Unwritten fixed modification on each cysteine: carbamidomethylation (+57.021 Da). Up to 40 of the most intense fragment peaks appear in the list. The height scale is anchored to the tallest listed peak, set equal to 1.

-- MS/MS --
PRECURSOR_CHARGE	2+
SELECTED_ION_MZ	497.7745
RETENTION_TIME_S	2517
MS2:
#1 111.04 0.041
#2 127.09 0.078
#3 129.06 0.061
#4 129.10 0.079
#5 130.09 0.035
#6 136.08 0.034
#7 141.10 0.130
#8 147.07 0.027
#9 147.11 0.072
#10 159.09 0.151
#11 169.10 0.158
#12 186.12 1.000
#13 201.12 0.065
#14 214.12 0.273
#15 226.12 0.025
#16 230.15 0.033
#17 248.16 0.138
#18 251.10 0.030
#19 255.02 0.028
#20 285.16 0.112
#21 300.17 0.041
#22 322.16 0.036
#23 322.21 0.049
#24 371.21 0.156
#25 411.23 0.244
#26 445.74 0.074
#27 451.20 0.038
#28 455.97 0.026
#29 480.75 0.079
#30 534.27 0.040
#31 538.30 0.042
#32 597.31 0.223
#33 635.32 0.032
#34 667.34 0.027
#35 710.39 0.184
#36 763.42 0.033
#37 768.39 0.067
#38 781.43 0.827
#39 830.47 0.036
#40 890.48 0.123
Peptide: NVALWYTK
Assignment confidence: 99%
Also possible: none
Mods: none
Theoretical neutral mass: 993.5284 Da
Mass error: +6.1 ppm
Bond coverage: 6 of 7
Protein: BRO1 domain-containing protein BROX (BROX, Q5VW32)
Measured neutral mass: 993.534 Da
Residues the ladder does not order: N1-V2
Peaks accounted for: [(129.10, "y1-18"), (130.09, "y1-17"), (136.08, "immonium Y"), (147.11, "y1"), (159.09, "immonium W"), (186.12, "a2"), (214.12, "b2"), (230.15, "y2-18"), (248.16, "y2"), (285.16, "b3"), (300.17, "int. LW"), (371.21, "int. ALW"), (411.23, "y3"), (451.20, "int. WYT"), (534.27, "int. ALWY"), (597.31, "y4"), (710.39, "y5"), (763.42, "y6-18"), (781.43, "y6")]

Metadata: The sample was prepared from Homo sapiens. How were the ions fragmented? By HCD.